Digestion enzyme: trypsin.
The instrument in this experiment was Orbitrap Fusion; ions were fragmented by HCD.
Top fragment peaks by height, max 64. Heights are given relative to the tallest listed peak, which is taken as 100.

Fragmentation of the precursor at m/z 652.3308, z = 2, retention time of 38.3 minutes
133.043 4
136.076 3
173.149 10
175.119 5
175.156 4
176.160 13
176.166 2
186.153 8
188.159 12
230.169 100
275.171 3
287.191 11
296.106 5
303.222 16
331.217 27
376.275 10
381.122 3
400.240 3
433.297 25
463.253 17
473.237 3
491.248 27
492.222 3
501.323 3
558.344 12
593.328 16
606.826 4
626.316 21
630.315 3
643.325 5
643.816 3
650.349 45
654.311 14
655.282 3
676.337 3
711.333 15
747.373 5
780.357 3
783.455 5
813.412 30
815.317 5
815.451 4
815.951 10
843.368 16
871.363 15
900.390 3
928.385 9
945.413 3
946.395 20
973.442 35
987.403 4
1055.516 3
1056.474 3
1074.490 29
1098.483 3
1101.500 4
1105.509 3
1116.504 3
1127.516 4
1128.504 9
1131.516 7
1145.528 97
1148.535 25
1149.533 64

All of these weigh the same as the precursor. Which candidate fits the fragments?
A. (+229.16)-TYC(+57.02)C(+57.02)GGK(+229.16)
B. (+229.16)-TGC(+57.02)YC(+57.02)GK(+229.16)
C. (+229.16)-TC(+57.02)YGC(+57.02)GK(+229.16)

(+229.16)-TC(+57.02)YGC(+57.02)GK(+229.16), labeled C. Matching the b and y ions to the spectrum gives 8 for A, 8 for B and 12 for C.

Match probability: 99%
Annotation: immonium C(cam) (133.043), immonium Y (136.076), cleaved tag (230.169), a1 (303.222), b1 (331.217), y1 (376.275), internal-C(+57.02)YG (381.122), y2 (433.297), a2 (463.253), b2-H2O (473.237), b2 (491.248), y3 (593.328), a3 (626.316), p-H2O++ (643.325), p-NH3++ (643.816), y4 (650.349), b3 (654.311), b4 (711.333), y5 (813.412), a5 (843.368), b5 (871.363), a6 (900.390), b6 (928.385), y6 (973.442)